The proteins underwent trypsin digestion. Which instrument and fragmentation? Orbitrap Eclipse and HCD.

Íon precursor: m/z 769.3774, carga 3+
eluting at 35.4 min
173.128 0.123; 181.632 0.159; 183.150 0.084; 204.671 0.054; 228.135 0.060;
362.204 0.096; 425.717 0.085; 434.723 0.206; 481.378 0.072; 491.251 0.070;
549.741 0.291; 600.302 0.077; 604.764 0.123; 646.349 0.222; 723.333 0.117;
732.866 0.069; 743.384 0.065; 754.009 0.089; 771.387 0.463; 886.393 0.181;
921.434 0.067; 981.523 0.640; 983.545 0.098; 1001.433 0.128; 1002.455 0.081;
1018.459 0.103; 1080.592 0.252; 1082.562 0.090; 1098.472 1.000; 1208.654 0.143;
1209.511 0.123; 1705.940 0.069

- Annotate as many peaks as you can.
  228.135 [int. VQ], 362.204 [y3], 425.717 [b8-H2O++], 434.723 [b8++], 491.251 [y4], 549.741 [y9++], 604.764 [y10-H2O++], 723.333 [y6], 771.387 [b7], 886.393 [y7], 981.523 [b9], 1001.433 [y8], 1080.592 [b10], 1098.472 [y9], 1208.654 [b11], 1209.511 [y10-NH3]

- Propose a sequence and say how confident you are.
  KPESISEPLVQPDYTMESQK (0.99)